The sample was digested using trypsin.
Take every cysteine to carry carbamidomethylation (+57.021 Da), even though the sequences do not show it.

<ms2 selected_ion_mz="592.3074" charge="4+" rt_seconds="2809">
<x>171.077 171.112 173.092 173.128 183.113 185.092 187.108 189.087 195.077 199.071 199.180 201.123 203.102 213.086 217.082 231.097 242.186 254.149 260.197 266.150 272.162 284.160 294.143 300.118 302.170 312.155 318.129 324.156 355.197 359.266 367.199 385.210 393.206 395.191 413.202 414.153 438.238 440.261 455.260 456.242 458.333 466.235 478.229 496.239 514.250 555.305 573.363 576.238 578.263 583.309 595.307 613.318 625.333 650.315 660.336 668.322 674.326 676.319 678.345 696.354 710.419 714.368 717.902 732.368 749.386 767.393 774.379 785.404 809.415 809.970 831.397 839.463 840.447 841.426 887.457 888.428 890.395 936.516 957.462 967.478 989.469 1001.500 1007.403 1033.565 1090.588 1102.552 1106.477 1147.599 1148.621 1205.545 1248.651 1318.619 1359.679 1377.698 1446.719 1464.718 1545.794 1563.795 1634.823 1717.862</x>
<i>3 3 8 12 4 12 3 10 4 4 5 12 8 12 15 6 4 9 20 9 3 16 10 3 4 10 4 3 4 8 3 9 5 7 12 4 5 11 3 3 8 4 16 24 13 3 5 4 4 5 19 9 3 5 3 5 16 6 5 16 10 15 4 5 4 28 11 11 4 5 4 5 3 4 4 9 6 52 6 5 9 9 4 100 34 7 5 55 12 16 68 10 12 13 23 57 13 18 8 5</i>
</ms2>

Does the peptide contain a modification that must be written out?
Modifications to report: none.

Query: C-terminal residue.
K, lysine.

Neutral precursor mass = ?
2365.200 Da, calculated as (m/z − 1.00728) × 4.

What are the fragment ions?
- 260.197: y2
- 359.266: y3
- 458.333: y4
- 573.363: y5
- 710.419: y6
- 839.463: y7
- 936.516: y8
- 1033.565: y9
- 1090.588: y10
- 1147.599: y11
- 1248.651: y12
- 1377.698: y13
- 1464.718: y14
- 1563.795: y15
- 1634.823: y16
- 231.097: b2
- 732.368: b7
- 242.186: y2-H2O
- 1359.679: y13-H2O
- 1446.719: y14-H2O
- 1545.794: y15-H2O
- 809.415: y16-NH3²⁺
- 1717.862: y17-H2O
- 213.086: b2-H2O
- 312.155: b3-H2O
- 413.202: b4-H2O
- 514.250: b5-H2O
- 613.318: b6-H2O
- 714.368: b7-H2O
- 785.404: b8-H2O
- 888.428: b18-H2O²⁺
- 203.102: a2
- 302.170: a3
- 171.112: int. AV
- 173.092: int. TA
- 173.128: int. TV-CO
- 183.113: int. TV-H2O
- 187.108: int. VS
- 189.087: int. SE-CO
- 199.071: int. SE-H2O
- 201.123: int. TV
- 217.082: int. SE
- 254.149: int. VTA-H2O
- 272.162: int. VTA
- 300.118: int. SET-H2O
- 318.129: int. SET
- 324.156: int. PPE
- 576.238: int. PPEHD

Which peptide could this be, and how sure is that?
1. ETVTTVTAVSETGGPPEHDVVLK, probability 99%

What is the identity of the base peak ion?
m/z 1033.565 = y9; the last 9 residues (PPEHDVVLK), charge 1+.

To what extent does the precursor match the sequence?
The calculated m/z comes out at 592.3076, for an error of -0.3 ppm.